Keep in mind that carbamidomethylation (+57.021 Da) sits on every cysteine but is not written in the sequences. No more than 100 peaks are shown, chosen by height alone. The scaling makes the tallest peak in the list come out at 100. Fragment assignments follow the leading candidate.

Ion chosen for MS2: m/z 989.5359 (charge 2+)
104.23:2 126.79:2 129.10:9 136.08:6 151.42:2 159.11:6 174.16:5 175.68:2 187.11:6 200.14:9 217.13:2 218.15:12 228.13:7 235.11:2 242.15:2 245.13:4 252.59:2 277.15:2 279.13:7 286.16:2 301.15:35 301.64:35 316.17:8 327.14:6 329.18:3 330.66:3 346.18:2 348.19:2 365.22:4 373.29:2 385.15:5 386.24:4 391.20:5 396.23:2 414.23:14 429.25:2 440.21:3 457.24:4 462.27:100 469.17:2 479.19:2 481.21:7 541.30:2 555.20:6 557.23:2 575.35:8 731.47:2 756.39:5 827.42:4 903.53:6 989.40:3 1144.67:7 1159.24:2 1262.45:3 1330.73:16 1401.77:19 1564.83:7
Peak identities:
y1-H2O	129.10
Imm-Y	136.08
a2	159.11
b2	187.11
y2-H2O	200.14
internal-PF-CO	217.13
y2	218.15
internal-NL	228.13
internal-YA	235.11
internal-LQ	242.15
internal-PF	245.13
internal-LY	277.15
b3	301.15
internal-PFA	316.17
internal-LQS	329.18
y3-NH3	348.19
y3	365.22
a4	386.24
internal-NLY	391.20
b4-H2O	396.23
b4	414.23
internal-IPFA	429.25
internal-LQSQ	457.24
y4	462.27
y5	575.35
y8	903.53
y10	1144.67
y12	1330.73
y13	1401.77
y14	1564.83
Rank 1: SVNLYAGELQSQLIPFAK (confident, 99%)
Mods: none | Formula: C91H144N22O27 | Explained intensity: 73% | Backbone bonds with an ion: 11 of 17 | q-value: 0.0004 | Neutral mass: 1977.057 Da

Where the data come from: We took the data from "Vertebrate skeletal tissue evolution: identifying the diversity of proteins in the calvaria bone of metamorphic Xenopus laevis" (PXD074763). Origin (species): Xenopus laevis. Sample details: material: calvaria bone (frontoparietal); time: stage NF60 (metamorphic tadpole). Proteolysis: trypsin. Tandem mass spectra were obtained on Q Exactive HF-X. Fragment m/z values are singly charged equivalents where a charge could be assigned, and as recorded otherwise.